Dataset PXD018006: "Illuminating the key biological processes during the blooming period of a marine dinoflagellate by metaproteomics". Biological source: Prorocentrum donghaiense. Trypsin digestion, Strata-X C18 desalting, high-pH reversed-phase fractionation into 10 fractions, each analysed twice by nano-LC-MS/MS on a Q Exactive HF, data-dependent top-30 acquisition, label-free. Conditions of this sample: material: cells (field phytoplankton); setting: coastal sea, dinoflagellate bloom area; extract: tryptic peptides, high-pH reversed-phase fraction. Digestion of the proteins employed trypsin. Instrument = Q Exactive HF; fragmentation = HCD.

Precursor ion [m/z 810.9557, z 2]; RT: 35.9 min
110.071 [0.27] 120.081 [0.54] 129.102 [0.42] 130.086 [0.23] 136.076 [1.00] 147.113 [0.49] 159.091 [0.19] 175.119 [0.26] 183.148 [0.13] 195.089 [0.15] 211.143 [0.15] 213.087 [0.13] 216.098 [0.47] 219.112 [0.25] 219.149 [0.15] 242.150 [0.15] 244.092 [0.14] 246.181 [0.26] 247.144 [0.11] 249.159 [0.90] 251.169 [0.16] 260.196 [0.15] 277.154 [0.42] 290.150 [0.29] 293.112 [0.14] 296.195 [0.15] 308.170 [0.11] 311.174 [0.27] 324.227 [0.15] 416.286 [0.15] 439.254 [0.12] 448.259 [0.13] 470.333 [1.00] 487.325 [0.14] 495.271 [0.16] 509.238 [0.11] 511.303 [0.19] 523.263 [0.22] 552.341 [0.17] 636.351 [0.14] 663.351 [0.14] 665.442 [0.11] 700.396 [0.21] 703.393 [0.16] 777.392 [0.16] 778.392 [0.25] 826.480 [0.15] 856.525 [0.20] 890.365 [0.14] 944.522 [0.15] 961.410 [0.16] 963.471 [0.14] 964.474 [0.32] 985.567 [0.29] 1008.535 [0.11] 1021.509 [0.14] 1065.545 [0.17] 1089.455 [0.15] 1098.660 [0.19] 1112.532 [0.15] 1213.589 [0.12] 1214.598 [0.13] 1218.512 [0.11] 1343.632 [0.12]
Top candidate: TNIGHLEGAAGIAGLVK [near certain]
Chemical formula: C71H121N21O22 | Theoretical neutral mass: 1619.8995 Da | Precursor mass error: -1.6 ppm | Intensity explained: 31% | Bond coverage: 10 of 16 | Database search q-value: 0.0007 | Precursor neutral mass: 1619.897 Da
Fragment matches:
| m/z | ion |
|---|---|
| 147.113 | y1 |
| 246.181 | y2 |
| 416.286 | y4 |
| 487.325 | y5 |
| 856.525 | y10 |
| 985.567 | y11 |
| 1098.660 | y12 |
| 216.098 | b2 |
| 523.263 | b5 |
| 636.351 | b6 |
| 964.474 | b10 |
| 1021.509 | b11 |
| 129.102 | y1-H2O |
| 130.086 | y1-NH3 |
| 311.174 | b3-H2O |
| 495.271 | a5 |
| 242.150 | int(AGI) |
| 308.170 | int(IGH) |
| 110.071 | immonium H |